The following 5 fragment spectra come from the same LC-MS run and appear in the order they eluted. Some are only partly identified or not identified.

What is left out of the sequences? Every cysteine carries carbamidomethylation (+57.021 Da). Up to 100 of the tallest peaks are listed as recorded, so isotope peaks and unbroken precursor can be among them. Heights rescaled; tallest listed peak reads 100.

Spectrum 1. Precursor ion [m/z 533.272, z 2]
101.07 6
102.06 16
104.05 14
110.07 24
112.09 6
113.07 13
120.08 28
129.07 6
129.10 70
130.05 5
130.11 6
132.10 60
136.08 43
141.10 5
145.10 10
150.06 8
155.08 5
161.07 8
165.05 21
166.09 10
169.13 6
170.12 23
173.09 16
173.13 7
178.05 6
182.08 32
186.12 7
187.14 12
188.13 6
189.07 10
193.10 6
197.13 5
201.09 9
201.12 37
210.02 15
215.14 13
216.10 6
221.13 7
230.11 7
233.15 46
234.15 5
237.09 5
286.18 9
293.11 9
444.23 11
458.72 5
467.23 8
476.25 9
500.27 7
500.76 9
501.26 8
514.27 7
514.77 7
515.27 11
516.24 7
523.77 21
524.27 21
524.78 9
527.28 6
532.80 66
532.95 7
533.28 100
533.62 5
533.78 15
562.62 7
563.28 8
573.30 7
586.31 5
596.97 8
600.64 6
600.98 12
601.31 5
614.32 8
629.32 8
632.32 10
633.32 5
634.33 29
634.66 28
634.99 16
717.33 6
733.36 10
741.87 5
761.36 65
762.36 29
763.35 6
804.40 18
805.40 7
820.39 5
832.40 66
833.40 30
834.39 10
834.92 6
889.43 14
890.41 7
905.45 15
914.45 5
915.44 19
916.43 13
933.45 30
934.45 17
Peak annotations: none
Proposed peptide: unidentified

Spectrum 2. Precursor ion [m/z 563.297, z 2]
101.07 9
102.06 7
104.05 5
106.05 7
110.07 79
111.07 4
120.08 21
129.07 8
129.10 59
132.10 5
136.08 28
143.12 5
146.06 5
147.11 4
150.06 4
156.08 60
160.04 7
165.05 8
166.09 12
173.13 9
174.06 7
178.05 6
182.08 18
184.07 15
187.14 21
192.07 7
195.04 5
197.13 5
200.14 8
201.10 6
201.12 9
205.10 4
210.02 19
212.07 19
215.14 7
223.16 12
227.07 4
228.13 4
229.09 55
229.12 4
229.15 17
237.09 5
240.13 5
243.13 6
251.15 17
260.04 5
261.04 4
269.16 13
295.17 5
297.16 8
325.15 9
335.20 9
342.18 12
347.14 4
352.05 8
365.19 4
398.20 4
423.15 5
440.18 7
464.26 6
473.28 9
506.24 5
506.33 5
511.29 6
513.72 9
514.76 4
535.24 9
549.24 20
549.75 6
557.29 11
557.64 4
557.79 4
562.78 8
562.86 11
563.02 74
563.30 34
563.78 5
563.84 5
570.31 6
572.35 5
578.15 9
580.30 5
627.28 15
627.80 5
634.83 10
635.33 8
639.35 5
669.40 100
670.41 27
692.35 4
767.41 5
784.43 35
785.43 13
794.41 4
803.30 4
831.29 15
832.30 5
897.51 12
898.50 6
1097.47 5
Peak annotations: none
Proposed peptide: unidentified

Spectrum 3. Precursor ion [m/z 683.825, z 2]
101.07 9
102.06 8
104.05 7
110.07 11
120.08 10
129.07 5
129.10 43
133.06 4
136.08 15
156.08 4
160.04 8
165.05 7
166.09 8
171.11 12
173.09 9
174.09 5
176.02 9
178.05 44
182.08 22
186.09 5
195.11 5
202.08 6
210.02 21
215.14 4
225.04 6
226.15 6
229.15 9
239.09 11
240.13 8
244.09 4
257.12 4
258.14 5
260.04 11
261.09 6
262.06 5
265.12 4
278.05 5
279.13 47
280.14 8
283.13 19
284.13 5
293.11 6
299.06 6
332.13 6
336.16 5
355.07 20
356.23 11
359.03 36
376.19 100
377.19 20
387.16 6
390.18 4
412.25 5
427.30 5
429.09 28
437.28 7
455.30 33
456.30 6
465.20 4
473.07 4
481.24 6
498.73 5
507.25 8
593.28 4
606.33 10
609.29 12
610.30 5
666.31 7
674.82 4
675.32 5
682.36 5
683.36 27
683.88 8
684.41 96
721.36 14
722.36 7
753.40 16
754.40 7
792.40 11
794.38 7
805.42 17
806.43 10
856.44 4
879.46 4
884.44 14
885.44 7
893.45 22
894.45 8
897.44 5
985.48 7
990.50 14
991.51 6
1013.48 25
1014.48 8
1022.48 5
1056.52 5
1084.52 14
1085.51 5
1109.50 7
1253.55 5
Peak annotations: 182.08 (y1 +Y), 283.13 (y2 +T), 202.08 (b2 +NS), 753.40 (b7), 884.44 (b8 +M), 1013.48 (b9 +E), 507.25 (b9++), 1084.52 (b10 +A), 593.28 (b11++ +T), 265.12 (y2-H2O), 336.16 (y3-H2O), 465.20 (y4-H2O), 498.73 (b9-NH3++), 174.09 (a2), 985.48 (a9), 1056.52 (a10), 674.82 (precursor-H2O++), 102.06 (imm E), 104.05 (imm M), 136.08 (imm Y), 675.32 (precursor-H2O++ isotope), 754.40 (b7 isotope), 885.44 (b8 isotope), 1014.48 (b9 isotope)
Proposed peptide: NSPRNLAMEATY
ID confidence: 95%
Taxon: Homo sapiens

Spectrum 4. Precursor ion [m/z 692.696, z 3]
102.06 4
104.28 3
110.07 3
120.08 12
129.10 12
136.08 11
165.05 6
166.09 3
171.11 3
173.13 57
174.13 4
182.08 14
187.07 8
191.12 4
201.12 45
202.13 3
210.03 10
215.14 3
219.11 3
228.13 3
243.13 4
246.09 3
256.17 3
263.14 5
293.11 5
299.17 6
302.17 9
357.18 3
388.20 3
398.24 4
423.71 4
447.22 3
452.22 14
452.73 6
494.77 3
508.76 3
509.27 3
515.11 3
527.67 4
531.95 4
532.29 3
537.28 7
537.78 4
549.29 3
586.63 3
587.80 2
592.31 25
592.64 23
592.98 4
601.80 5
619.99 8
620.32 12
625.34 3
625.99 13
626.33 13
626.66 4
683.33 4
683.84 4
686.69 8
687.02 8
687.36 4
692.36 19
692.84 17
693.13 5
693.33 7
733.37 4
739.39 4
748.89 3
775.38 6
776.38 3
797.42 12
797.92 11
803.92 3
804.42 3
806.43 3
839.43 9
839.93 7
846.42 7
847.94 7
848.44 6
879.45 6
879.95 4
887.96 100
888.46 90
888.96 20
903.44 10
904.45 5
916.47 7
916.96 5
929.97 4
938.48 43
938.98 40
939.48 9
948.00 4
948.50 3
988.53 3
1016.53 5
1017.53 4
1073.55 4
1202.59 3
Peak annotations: 182.08 (y1 +Y), 625.34 (y9++), 739.39 (y11++ +VE), 803.92 (y12++ +E), 839.43 (y13++ +A), 887.96 (y14++ +P), 592.31 (y14+++), 938.48 (y15++ +T), 625.99 (y15+++), 201.12 (b2 +SL), 302.17 (b3 +T), 948.00 (b16++), 879.45 (y14-NH3++), 929.97 (y15-NH3++), 173.13 (a2), 686.69 (precursor-H2O+++), 215.14 (internal-LT), 243.13 (internal-LE), 357.18 (internal-VEQ), 102.06 (imm E), 136.08 (imm Y), 174.13 (a2 isotope), 202.13 (b2 isotope), 592.64 (y14+++ isotope), 592.98 (y14+++ 2nd isotope), 626.33 (y15+++ isotope), 626.66 (y15+++ 2nd isotope), 687.02 (precursor-H2O+++ isotope), 687.36 (precursor-H2O+++ 2nd isotope), 804.42 (y12++ isotope), 839.93 (y13++ isotope), 879.95 (y14-NH3++ isotope), 888.46 (y14++ isotope), 888.96 (y14++ 2nd isotope), 938.98 (y15++ isotope), 939.48 (y15++ 2nd isotope), 948.50 (b16++ isotope)
Proposed peptide: SLTPAEVEQRREQLEKY
ID confidence: 98%
Taxon: Homo sapiens

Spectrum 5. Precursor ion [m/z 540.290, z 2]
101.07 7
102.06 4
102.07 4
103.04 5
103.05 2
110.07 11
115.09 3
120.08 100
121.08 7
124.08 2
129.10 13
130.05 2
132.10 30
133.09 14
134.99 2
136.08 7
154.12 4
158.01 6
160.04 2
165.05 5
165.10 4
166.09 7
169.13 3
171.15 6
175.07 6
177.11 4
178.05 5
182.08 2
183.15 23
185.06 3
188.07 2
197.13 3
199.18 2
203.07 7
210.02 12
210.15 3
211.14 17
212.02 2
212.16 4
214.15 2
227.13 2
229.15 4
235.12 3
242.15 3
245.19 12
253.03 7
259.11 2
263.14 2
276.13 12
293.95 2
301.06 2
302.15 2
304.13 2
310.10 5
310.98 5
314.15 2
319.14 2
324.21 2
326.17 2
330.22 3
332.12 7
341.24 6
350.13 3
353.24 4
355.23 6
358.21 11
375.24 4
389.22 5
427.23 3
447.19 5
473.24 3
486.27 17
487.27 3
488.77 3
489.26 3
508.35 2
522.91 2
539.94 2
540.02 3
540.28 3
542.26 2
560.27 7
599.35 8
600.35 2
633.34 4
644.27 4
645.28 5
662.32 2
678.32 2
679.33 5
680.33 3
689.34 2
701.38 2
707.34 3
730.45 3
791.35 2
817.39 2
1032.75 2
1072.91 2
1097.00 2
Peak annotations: 132.10 (y1 +L), 245.19 (y2 +L), 730.45 (y6), 203.07 (b2 +DS), 350.13 (b3 +F), 447.19 (b4 +P), 560.27 (b5 +L), 707.34 (b6 +F), 355.23 (y3-H2O), 185.06 (b2-H2O), 332.12 (b3-H2O), 542.26 (b5-H2O), 689.34 (b6-H2O), 817.39 (b7-H2O), 175.07 (a2), 358.21 (internal-FPL), 389.22 (internal-LFQ), 486.27 (internal-PLFQ), 599.35 (internal-PLFQL), 101.07 (imm Q), 120.08 (imm F), 121.08 (imm F isotope), 487.27 (internal-PLFQ isotope), 600.35 (internal-PLFQL isotope)
Proposed peptide: DSFPLFQLL
ID confidence: 98%

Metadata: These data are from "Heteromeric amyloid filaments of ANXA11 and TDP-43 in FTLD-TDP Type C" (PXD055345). Derived from Homo sapiens. Sample conditions: material: prefrontal cortex, sarkosyl-insoluble filament extract; clinical group: FTLD-TDP type C; extract: sarkosyl-insoluble, chymotrypsin digest; fraction: 2. Peptides were generated by digestion with chymotrypsin. Run on Q Exactive Plus, fragmented with HCD.